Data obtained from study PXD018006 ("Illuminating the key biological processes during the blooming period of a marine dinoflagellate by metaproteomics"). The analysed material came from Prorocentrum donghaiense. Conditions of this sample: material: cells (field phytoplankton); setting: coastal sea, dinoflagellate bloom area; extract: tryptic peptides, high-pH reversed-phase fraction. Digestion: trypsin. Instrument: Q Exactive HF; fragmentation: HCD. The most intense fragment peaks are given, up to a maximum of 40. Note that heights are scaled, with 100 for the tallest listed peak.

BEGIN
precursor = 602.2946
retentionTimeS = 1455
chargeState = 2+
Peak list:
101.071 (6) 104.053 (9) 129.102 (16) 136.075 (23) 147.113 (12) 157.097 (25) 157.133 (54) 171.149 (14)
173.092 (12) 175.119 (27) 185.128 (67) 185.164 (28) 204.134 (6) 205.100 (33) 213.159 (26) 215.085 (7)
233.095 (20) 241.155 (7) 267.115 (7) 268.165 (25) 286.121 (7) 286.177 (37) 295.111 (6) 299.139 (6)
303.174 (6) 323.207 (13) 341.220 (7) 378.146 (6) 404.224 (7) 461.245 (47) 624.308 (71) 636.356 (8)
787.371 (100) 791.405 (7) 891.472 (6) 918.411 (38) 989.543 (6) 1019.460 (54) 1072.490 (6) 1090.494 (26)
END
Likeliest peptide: IATMYYGTQR
Confidence: almost certain, 99%
Mods: none
Theoretical neutral mass: 1202.5754 Da
Intensity explained: 78%
Bonds covered: 9 of 9
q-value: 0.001
Precursor neutral mass: 1202.575 Da
Explained peaks: 101.07: immonium Q | 104.05: immonium M | 136.08: immonium Y | 157.13: a2 | 173.09: internal AT | 175.12: y1 | 185.13: b2 | 205.10: internal TM-CO | 215.09: internal TM-H2O | 233.10: internal TM | 267.12: internal MY-CO | 268.17: b3-H2O | 286.18: b3 | 295.11: internal MY | 303.17: y2 | 404.22: y3 | 461.25: y4 | 624.31: y5 | 787.37: y6 | 918.41: y7 | 1019.46: y8 | 1072.49: y9-H2O | 1090.49: y9